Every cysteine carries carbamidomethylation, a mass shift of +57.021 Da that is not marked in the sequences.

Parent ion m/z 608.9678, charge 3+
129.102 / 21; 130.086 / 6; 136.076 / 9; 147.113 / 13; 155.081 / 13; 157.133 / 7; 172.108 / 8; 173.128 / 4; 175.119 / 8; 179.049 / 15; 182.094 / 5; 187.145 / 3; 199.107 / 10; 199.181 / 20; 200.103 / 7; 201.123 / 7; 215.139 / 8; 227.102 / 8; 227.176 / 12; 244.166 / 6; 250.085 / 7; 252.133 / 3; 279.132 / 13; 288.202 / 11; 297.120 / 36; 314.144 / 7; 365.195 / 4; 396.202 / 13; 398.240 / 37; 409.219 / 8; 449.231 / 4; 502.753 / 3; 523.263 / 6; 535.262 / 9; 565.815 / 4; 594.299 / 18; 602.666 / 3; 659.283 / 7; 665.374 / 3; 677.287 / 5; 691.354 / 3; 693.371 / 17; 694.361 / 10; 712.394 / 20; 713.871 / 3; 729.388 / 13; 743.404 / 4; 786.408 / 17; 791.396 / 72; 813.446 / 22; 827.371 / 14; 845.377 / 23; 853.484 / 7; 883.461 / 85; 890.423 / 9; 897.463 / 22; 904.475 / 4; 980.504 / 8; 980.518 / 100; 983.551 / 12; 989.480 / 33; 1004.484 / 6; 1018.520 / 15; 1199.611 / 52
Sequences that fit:
* SPGYQGSPAPPGPSQEIR (confidence 90%)
Elemental formula: C79H121N23O27; Calculated monoisotopic mass: 1823.8802 Da; Mass error: +0.7 ppm; Backbone bonds with an ion: 7 of 17; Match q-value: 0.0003; Source protein: LIM domain-binding protein 3 (ldb3, I2G9D3); Measured neutral mass: 1823.882 Da; Stretches of unproven order: S1-S7, P8-A9, P13-E16
Peak identities:
129.102 / 21 ?; 130.086 / 6 ?; 136.076 / 9 imm. Y; 147.113 / 13 ?; 155.081 / 13 ?; 157.133 / 7 ?; 172.108 / 8 ?; 173.128 / 4 ?; 175.119 / 8 y1; 179.049 / 15 ?; 182.094 / 5 ?; 187.145 / 3 ?; 199.107 / 10 ?; 199.181 / 20 ?; 200.103 / 7 ?; 201.123 / 7 ?; 215.139 / 8 ?; 227.102 / 8 ?; 227.176 / 12 ?; 244.166 / 6 ?; 250.085 / 7 ?; 252.133 / 3 int PPG; 279.132 / 13 ?; 288.202 / 11 y2; 297.120 / 36 ?; 314.144 / 7 ?; 365.195 / 4 y6++; 396.202 / 13 ?; 398.240 / 37 ?; 409.219 / 8 ?; 449.231 / 4 ?; 502.753 / 3 ?; 523.263 / 6 ?; 535.262 / 9 ?; 565.815 / 4 ?; 594.299 / 18 ?; 602.666 / 3 ?; 659.283 / 7 b7-H2O; 665.374 / 3 ?; 677.287 / 5 b7; 691.354 / 3 ?; 693.371 / 17 ?; 694.361 / 10 ?; 712.394 / 20 ?; 713.871 / 3 ?; 729.388 / 13 y6; 743.404 / 4 ?; 786.408 / 17 y7; 791.396 / 72 ?; 813.446 / 22 ?; 827.371 / 14 b9-H2O; 845.377 / 23 b9; 853.484 / 7 ?; 883.461 / 85 y8; 890.423 / 9 ?; 897.463 / 22 ?; 904.475 / 4 ?; 980.504 / 8 ?; 980.518 / 100 y9; 983.551 / 12 ?; 989.480 / 33 ?; 1004.484 / 6 ?; 1018.520 / 15 ?; 1199.611 / 52 ?

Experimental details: Sampled organism(s): Nematostella vectensis. Digestion enzyme: trypsin. Which instrument? Q Exactive. Fragments with a clear isotope pattern were recalculated as singly charged ions.